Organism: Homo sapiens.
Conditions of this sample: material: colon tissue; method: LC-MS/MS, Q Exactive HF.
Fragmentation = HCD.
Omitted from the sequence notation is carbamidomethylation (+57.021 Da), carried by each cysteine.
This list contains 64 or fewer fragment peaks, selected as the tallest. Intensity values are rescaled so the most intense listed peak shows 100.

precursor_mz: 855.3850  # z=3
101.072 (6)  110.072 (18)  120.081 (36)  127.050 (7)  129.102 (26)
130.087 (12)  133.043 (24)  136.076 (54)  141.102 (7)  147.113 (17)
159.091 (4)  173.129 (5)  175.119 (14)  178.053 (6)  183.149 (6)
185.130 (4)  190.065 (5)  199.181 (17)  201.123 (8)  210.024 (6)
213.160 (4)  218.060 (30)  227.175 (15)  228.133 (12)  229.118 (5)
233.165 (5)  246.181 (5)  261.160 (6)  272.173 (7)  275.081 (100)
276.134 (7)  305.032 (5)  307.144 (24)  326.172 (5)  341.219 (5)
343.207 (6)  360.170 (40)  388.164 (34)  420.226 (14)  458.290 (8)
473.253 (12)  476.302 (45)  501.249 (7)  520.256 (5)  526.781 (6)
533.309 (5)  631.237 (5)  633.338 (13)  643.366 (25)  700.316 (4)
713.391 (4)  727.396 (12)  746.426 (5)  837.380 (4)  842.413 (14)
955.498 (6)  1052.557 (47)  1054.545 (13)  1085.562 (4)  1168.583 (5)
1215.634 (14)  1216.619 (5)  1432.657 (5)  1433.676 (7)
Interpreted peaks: imm. Q 101.072, imm. H 110.072, y1-H2O 129.102, y1-NH3 130.087, a1 133.043, imm. Y 136.076, y1 147.113, int. LS-CO 173.129, a2 190.065, int. LL-CO 199.181, int. LS 201.123, b2 218.060, int. LL 227.175, int. GGL 228.133, int. LD 229.118, b3 275.081, y2 307.144, int. PLD 326.172, int. GGLL 341.219, a4 360.170, b4 388.164, y3 420.226, a5 473.253, b5 501.249, y9²⁺ 526.781, y4 533.309, int. PLDGHI 633.338, y6 727.396, y7 842.413, y8 955.498, y9 1052.557, y10 1215.634, y12 1432.657
Call: CGGLLSEGDNQGCYPLDGHILCK via the M+1 peak
Match probability: 90%
Next best: -
Molecular formula: C106H167N31O37S3; From protein: Lipoma-preferred partner (LPP, Q93052); Protein positions: 572-594; Species: Homo sapiens; Stretches of unproven order: C1-G2, S6-Q11, G12-C13, G18-H19